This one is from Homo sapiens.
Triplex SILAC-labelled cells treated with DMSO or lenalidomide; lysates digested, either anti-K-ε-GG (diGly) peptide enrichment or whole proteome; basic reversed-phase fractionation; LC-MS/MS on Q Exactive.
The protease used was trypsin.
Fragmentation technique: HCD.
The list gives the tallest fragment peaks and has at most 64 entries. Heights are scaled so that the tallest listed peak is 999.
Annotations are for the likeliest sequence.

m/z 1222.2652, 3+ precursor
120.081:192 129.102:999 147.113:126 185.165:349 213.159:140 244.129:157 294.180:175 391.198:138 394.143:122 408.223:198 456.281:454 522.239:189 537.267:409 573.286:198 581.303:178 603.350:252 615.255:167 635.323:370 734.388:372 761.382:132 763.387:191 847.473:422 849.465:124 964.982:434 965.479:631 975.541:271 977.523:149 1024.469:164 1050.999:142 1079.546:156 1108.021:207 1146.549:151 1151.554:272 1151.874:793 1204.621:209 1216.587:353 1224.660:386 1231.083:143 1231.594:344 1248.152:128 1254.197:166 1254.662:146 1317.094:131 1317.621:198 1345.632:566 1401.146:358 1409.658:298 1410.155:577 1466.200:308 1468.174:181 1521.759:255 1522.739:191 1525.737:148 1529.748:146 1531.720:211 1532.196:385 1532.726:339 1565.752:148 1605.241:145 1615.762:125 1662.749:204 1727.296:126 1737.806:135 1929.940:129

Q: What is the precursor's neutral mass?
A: Result 3663.774 Da; calc: (m/z − 1.00728) × 3.

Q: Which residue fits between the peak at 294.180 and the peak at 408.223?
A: Gap: 114.043 | Match: asparagine (N) | Residue mass: 114.043

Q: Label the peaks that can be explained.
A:
ion	m/z
y1 +K	147.113
y2 +F	294.180
y3 +N	408.223
y4 +E	537.267
y9	1024.469
y18(2+)	964.982
y20(2+) +GD	1050.999
y21(2+) +N	1108.021
y23(2+) +FV	1231.083
y26(2+) +GGD	1345.632
y27(2+) +Q	1409.658
y28(2+) +I	1466.200
y29(2+) +M	1531.720
y30(2+) +F	1605.241
y31(2+) +D	1662.749
b2 +VI	213.159
b4 +KD	456.281
b5 +F	603.350
b6 +M	734.388
b7 +I	847.473
b8 +Q	975.541
y1-H2O	129.102
y3-NH3	391.198
y13-H2O	1525.737
y27-NH3(2+)	1401.146
a2	185.165
precursor-NH3(3+)	1216.587
int(KD)	244.129
int(DFM)	394.143
int(KDFM)	522.239
imm F	120.081
y18(2+) 13C	965.479
y23(2+) 13C	1231.594
y27(2+) 13C	1410.155

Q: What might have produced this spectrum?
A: VIKDFMIQGGDFVNGDGTGVASIYRGPFADENFK (0.99)

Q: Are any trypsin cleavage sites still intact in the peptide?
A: 2 left uncut: after K3 and R25.